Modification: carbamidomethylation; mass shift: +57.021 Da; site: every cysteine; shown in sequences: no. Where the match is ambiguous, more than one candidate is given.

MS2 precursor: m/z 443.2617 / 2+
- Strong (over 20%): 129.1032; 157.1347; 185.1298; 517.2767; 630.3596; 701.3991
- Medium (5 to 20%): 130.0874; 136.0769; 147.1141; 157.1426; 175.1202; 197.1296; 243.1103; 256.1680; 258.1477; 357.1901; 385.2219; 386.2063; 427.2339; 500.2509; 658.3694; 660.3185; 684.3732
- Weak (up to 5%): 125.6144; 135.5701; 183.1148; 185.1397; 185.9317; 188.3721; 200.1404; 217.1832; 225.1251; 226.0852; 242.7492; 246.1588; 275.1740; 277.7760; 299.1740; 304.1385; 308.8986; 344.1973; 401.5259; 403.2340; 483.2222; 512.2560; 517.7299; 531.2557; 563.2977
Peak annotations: {"157.1347": "a2", "701.3991": "y6", "185.1298": "b2", "630.3596": "y5", "517.2767": "y4", "129.1032": "y1-H2O", "147.1141": "y1", "500.2509": "y4-NH3", "256.1680": "b3", "386.2063": "y3-NH3", "684.3732": "y6-NH3", "130.0874": "y1-NH3", "243.1103": "int NQ", "258.1477": "y2-NH3", "427.2339": "int ALNQ", "385.2219": "y3-H2O", "403.2340": "y3", "299.1740": "int ALN", "275.1740": "y2"}
Best match: ALALNQQK
How sure: 99%
Mods: none
Share of listed intensity explained: 75%
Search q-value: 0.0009
Source protein: Structural maintenance of chromosomes protein (LOC113505843, A0A7E5WUG4)
Position in protein: 364-371
Species: Trichoplusia ni
Neutral mass: 884.509 Da
Order taken from the database: A1-L2

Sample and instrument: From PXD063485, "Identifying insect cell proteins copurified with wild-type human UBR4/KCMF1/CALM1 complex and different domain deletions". The sample under study is from Trichoplusia ni. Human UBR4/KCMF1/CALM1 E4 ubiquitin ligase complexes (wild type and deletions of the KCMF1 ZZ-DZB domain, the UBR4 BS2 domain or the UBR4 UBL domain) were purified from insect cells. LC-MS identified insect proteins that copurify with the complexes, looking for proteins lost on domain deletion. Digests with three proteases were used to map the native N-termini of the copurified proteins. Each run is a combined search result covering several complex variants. Experimental condition: strain: High Five cells; material: purified recombinant human UBR4/KCMF1/CALM1 complex with copurified insect proteins; extract: HisTrap affinity and size-exclusion purification. Proteins were digested with trypsin. MS instrument: Orbitrap Exploris 480 | fragmentation: HCD.